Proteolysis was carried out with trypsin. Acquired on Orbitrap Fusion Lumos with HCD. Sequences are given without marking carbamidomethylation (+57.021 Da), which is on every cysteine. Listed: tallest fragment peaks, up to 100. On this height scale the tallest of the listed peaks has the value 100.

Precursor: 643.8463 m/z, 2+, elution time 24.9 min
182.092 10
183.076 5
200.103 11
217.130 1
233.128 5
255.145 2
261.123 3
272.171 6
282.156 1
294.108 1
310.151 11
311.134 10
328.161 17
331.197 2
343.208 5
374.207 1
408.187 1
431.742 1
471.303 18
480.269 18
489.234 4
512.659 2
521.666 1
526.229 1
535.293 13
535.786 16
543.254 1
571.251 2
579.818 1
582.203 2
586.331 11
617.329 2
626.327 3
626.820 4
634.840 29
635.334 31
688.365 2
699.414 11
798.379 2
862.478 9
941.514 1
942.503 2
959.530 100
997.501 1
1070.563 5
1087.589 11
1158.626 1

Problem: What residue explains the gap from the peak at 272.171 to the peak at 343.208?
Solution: The gap amounts to 71.037; the matching residue is alanine (A) at residue mass 71.037.

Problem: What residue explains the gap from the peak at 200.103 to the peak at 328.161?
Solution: Gap 128.058: glutamine (Q), residue mass 128.059.

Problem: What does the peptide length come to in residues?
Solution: 11 residues.

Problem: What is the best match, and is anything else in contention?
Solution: QAQPYLDKAPR
Chance of being right: 0.99

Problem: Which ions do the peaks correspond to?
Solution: y8 959.530, parent-NH3^2 635.334, parent-H2O^2 634.840, y4 471.303, y8^2 480.269, b3 328.161, y9-NH3^2 535.786, y9-H2O^2 535.293, y9 1087.589, y5 586.331, b2 200.103, y6 699.414, b3-H2O 310.151, b3-NH3 311.134, b2-H2O 182.092, y7 862.478, y2 272.171, y3 343.208, b2-NH3 183.076, y9-NH3 1070.563, int PY-CO 233.128, int PYLD 489.234, int PY 261.123, b7-H2O 798.379, int PYLDKA 688.365, y8-NH3 942.503, b5-NH3 571.251, int PYLDK 617.329, y2-NH3 255.145, b4-NH3 408.187, y10^2 579.818, y10 1158.626, int PYL 374.207, b9-H2O 997.501, y7^2 431.742, y8-H2O 941.514

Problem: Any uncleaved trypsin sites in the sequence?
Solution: 1 found, after K8.

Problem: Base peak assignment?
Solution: You are looking at y8 at m/z 959.530, which corresponds to the last 8 residues (PYLDKAPR), charge 1+.